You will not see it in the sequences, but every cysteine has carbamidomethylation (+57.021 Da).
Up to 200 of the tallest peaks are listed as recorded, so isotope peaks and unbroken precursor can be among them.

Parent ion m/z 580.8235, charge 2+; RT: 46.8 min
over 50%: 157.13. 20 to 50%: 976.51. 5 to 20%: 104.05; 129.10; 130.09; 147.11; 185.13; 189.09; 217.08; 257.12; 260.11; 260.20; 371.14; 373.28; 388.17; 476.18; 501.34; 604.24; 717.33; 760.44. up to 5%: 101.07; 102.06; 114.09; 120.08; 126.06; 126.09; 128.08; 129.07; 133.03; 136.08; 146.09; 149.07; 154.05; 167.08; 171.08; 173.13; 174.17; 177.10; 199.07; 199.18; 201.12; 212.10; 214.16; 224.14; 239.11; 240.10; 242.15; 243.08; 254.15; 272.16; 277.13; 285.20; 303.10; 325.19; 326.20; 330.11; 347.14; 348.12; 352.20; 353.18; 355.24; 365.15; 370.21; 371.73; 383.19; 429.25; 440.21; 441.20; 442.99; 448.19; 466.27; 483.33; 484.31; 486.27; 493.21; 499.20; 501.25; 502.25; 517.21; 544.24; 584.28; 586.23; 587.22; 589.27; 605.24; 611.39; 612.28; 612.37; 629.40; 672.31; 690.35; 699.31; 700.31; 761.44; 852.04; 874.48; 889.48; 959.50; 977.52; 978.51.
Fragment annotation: 147.11 [y1 +K], 260.20 [y2 +I], 373.28 [y3 +L], 501.34 [y4 +Q], 629.40 [y5 +Q], 760.44 [y6 +M], 889.48 [y7 +E], 976.51 [y8 +S], 185.13 [b2 +AI], 272.16 [b3 +S], 129.10 [y1-H2O], 130.09 [y1-NH3], 483.33 [y4-H2O], 484.31 [y4-NH3], 612.37 [y5-NH3], 959.50 [y8-NH3], 254.15 [b3-H2O], 383.19 [b4-H2O], 157.13 [a2], 173.13 [int IS-CO], 189.09 [int SE-CO], 199.07 [int SE-H2O], 201.12 [int IS], 214.16 [int QL-CO], 217.08 [int SE], 242.15 [int QL], 257.12 [int QQ], 260.11 [int MQ], 348.12 [int SEM], 355.24 [int QLI], 370.21 [int QQL], 388.17 [int MQQ], 476.18 [int SEMQ], 501.25 [int MQQL], 517.21 [int EMQQ], 101.07 [immonium Q], 102.06 [immonium E], 104.05 [immonium M], 502.25 [int MQQL isotope], 761.44 [y6 isotope], 977.52 [y8 isotope]
Assignment: AISEMQQLIK [99%]
Elemental formula: C50H89N13O16S
Theoretical neutral mass: 1159.6271 Da
Error: +4.6 ppm
Explained intensity: 76%
Cleavages seen: 8 of 9
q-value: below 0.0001
From protein: Cysteine--tRNA ligase (cysS, A0A0B7GS82)

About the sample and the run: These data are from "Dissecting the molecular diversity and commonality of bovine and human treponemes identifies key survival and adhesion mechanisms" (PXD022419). Conditions of this sample: material: cell pellet. The protease here was trypsin. Analysis was carried out on Q Exactive.